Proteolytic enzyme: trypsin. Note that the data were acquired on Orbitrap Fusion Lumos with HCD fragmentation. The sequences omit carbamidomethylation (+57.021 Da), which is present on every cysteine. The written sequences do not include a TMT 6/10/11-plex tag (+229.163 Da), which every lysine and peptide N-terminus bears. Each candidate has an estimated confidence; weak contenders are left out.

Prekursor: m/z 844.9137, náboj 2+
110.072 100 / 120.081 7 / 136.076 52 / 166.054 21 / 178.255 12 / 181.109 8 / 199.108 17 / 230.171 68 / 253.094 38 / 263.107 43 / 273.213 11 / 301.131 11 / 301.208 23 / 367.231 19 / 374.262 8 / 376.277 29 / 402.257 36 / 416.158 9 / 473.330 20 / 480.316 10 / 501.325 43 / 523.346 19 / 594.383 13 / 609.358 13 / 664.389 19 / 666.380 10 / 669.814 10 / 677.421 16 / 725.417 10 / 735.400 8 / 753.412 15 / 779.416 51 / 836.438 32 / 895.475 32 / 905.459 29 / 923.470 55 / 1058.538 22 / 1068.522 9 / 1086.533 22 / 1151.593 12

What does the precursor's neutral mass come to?
The calculation (m/z − 1.00728) × 2 returns 1687.813 Da.

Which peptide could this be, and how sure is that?
HLEGSPSVDFQPM[Oxidation], probability 0.95

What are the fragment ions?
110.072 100 [imm(H)] / 120.081 7 [imm(F)] / 136.076 52 [unassigned] / 166.054 21 [y1] / 178.255 12 [unassigned] / 181.109 8 [unassigned] / 199.108 17 [y2-CH4SO] / 230.171 68 [whole tag] / 253.094 38 [unassigned] / 263.107 43 [y2] / 273.213 11 [unassigned] / 301.131 11 [unassigned] / 301.208 23 [unassigned] / 367.231 19 [b1] / 374.262 8 [unassigned] / 376.277 29 [unassigned] / 402.257 36 [unassigned] / 416.158 9 [unassigned] / 473.330 20 [unassigned] / 480.316 10 [b2] / 501.325 43 [unassigned] / 523.346 19 [unassigned] / 594.383 13 [unassigned] / 609.358 13 [b3] / 664.389 19 [unassigned] / 666.380 10 [b4] / 669.814 10 [unassigned] / 677.421 16 [unassigned] / 725.417 10 [a5] / 735.400 8 [b5-H2O] / 753.412 15 [b5] / 779.416 51 [unassigned] / 836.438 32 [unassigned] / 895.475 32 [unassigned] / 905.459 29 [unassigned] / 923.470 55 [unassigned] / 1058.538 22 [unassigned] / 1068.522 9 [unassigned] / 1086.533 22 [unassigned] / 1151.593 12 [b9]

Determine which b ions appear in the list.
b1, b2, b3, b4, b5 and b9.

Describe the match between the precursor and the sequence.
The error is +2.9 ppm, given a calculated m/z of 844.9112.